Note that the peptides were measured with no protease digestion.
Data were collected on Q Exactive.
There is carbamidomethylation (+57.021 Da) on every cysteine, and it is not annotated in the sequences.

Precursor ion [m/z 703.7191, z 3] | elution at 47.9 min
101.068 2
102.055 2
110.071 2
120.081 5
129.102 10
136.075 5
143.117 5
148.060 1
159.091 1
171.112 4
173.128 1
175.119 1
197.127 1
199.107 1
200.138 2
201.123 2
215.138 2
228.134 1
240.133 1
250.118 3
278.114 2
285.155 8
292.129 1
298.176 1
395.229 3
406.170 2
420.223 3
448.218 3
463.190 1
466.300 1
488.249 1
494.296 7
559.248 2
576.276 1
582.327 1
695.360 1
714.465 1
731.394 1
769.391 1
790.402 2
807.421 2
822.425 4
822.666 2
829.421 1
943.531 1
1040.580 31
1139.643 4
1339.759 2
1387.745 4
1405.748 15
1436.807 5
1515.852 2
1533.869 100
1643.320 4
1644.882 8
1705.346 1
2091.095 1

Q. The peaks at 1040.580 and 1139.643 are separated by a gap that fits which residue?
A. Gap of 99.063 observed, consistent with residue mass 99.068 for valine (V).

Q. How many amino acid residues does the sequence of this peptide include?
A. The peptide is 20 residues long.

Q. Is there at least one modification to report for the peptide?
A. No, none to report.

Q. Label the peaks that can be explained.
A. 175.119: y1 +R, 714.465: y6, 943.531: y9 +GGD, 1040.580: y10 +P, 1139.643: y11 +V, 1339.759: y13 +TV, 1436.807: y14 +P, 1533.869: y15 +P, 171.112: b2 +GI, 285.155: b3 +N, 448.218: b4 +Y, 576.276: b5 +Q, 1515.852: y15-H2O, 1644.882: y16-NH3, 559.248: b5-NH3, 143.117: a2, 420.223: a4, 173.128: internal-TV-CO, 197.127: internal-VP, 199.107: internal-PT, 200.138: internal-AK, 201.123: internal-TV, 228.134: internal-IN, 250.118: internal-NY-CO, 278.114: internal-NY, 292.129: internal-YQ, 298.176: internal-PTV, 395.229: internal-PPTV, 406.170: internal-NYQ, 494.296: internal-PPTVV, 136.075: imm(Y)

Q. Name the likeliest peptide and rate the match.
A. GINYQPPTVVPGGDLAKVQR
Estimated probability: 99%
Next best: none